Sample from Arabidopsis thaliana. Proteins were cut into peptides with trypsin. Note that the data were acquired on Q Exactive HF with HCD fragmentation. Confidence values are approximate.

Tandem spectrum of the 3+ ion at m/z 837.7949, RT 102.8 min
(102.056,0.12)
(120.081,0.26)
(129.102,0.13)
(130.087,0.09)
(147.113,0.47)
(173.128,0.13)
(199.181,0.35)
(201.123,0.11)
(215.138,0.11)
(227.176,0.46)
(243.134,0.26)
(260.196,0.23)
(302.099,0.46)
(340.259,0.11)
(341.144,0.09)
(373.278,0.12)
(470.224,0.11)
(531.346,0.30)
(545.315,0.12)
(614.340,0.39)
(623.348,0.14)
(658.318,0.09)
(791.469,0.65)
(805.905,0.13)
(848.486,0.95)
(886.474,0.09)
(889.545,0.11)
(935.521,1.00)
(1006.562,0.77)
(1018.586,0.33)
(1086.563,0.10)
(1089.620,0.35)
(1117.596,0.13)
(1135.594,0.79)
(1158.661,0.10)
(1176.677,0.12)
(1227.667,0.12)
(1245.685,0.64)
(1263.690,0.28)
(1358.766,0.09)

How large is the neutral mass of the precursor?
2510.363 Da, from (m/z − 1.00728) × 3.

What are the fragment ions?
935.521 [y_9], 848.486 [y_8], 1135.594 [y_11], 1006.562 [y_10], 791.469 [y_7], 1245.685 [b_12-H2O], 147.113 [y_1], 227.176 [b_2], 1089.620 [b_10], 199.181 [a_2], 1018.586 [b_9], 531.346 [y_5], 1263.690 [b_12], 243.134 [int(LE)], 260.196 [y_2], 623.348 [b_12-H2O^2], 129.102 [y_1-H2O], 173.128 [int(SI-CO)], 1117.596 [y_11-H2O], 1176.677 [b_11], 545.315 [b_10^2], 102.056 [imm E], 373.278 [y_3], 201.123 [int(SI)], 889.545 [b_8], 340.259 [b_3], 215.138 [int(TL)], 1086.563 [y_21^2], 1158.661 [b_11-H2O], 130.087 [y_1-NH3], 1358.766 [b_13-H2O]

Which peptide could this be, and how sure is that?
LLILEHGLEASSIEASGPYGTLLK
Probability: 99%

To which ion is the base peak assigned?
m/z 935.521 is assigned as y_9, that is, the last 9 residues (SGPYGTLLK), charge 1+.

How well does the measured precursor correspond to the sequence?
Error -0.1 ppm vs. calculated m/z 837.7950.

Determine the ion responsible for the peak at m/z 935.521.
For m/z 935.521, the assignment is y_9: the last 9 residues (SGPYGTLLK), charge 1+.